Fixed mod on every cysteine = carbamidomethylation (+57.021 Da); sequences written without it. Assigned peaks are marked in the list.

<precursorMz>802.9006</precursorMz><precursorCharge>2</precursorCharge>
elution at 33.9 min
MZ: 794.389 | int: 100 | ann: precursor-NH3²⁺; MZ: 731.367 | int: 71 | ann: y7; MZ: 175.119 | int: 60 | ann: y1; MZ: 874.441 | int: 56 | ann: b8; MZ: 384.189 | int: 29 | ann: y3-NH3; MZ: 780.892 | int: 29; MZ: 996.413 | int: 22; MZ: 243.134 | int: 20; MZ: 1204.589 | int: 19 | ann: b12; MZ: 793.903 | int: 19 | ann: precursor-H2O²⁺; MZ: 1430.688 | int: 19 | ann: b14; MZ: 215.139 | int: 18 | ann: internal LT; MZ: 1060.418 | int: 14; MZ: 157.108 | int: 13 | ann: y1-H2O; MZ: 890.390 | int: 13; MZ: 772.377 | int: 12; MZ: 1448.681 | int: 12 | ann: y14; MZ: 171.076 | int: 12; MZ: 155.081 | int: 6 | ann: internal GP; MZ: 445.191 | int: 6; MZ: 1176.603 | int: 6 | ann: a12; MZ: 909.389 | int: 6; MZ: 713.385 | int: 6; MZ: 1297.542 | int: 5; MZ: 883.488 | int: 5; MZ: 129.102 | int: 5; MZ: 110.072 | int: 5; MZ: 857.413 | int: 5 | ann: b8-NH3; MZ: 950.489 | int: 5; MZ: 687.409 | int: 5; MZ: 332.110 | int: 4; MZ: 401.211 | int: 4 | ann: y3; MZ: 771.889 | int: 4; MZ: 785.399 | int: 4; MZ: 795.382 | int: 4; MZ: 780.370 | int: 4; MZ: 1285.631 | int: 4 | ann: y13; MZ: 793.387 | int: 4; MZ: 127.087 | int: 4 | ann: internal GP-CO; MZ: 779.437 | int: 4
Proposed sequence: RYGPLTADGTTAPER - 90%
Modifications: none
Chemical formula: C68H109N21O24
Calculated mass: 1603.7954 Da
Error: -5.5 ppm
Share of listed intensity explained: 69%
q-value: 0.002
Precursor neutral mass: 1603.787 Da
Residues the ladder does not order: G3-D8, G9-A12, P13-E14

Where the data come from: Source organism: Homo sapiens. Sample conditions: material: tumor tissue; clinical group: papillary craniopharyngioma. The protease used was trypsin. Fragmentation: HCD; instrument: Q Exactive Plus.